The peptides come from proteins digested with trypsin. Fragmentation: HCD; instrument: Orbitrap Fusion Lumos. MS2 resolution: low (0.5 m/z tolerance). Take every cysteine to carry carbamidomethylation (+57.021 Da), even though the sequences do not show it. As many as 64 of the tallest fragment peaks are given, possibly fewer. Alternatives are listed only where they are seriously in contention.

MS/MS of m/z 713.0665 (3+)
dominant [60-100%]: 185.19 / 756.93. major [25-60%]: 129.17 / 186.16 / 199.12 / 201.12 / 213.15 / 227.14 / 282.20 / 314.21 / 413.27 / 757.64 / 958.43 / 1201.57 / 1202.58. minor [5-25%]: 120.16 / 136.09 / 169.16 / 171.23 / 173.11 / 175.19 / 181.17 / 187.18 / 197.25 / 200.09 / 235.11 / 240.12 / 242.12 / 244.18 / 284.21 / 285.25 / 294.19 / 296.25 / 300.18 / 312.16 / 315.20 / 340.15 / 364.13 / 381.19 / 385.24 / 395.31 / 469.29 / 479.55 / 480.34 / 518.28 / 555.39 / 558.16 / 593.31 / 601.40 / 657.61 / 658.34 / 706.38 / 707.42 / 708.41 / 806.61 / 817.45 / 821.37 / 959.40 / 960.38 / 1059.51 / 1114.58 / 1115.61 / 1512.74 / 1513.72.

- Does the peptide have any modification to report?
  No, none.

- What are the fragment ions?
  175.19 y1 | 593.31 y5 | 706.38 y6 | 821.37 y7 | 958.43 y8 | 1114.58 y10 | 558.16 y10²⁺ | 1201.57 y11 | 601.40 y11²⁺ | 708.41 y13²⁺ | 1512.74 y14 | 756.93 y14²⁺ | 806.61 y15²⁺ | 213.15 b2 | 300.18 b3 | 413.27 b4 | 244.18 y2-H2O | 282.20 b3-H2O | 185.19 a2 | 385.24 a4 | 395.31 b4-H2O or y11-H2O³⁺ | 959.40 y8 M+1 | 1202.58 y11 M+1 | 1513.72 y14 M+1

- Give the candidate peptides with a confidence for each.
  VISLLVPTISGVHDLTETSR
Confidence: very high
Close rivals: nothing close

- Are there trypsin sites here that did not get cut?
  None present.

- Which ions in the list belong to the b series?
  b2, b3 and b4.

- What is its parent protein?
  Putative polysaccharide export protein GfcE (gfcE, P0A933), residues 353 to 372.

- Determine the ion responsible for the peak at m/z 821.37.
  m/z 821.37 = y7; the last 7 residues (DLTETSR), charge 1+.